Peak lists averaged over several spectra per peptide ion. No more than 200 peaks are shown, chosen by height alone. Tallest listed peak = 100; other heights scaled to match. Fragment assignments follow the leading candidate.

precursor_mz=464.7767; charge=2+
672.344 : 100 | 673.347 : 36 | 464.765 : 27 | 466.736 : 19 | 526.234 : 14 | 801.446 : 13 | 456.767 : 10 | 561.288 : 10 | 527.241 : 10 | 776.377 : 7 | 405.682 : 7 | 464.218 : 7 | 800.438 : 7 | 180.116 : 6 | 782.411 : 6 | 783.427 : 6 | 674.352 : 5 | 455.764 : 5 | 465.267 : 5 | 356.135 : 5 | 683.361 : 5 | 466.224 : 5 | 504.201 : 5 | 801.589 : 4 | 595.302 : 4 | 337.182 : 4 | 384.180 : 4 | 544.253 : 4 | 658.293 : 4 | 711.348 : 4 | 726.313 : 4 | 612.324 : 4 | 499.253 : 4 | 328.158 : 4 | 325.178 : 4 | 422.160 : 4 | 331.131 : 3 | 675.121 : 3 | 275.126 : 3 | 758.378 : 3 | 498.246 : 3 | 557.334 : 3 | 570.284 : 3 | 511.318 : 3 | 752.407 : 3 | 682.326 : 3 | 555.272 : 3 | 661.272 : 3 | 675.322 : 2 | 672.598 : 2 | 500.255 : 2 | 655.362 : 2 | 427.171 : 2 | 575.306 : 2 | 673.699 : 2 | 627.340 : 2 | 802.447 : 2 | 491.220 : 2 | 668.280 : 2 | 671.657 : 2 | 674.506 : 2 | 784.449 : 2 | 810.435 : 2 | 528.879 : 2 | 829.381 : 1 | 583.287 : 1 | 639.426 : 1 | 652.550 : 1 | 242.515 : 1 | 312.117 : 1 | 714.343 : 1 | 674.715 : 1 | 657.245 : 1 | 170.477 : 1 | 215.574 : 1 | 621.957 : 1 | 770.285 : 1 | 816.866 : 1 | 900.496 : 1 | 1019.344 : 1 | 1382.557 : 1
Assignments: y6 (672.34); y7 +K (800.44); b5 (612.32); b6 +A (683.36); b5-NH3 (595.30); a6 (655.36); p-H2O++ (455.76); p++ (464.77); internal PEE (356.14); internal PEEA (427.17); internal PEEAV (526.23); p++ iso1 (465.27); y6 iso1 (673.35); y6 iso2 (674.35)
Top hit: KKPEEAVK, very high
Chemical formula: C41H73N11O13; Calculated monoisotopic mass: 927.5389 Da; Bond coverage: 4 of 7

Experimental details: In terms of species, the sample is from Zea mays. Fragmentation = CID.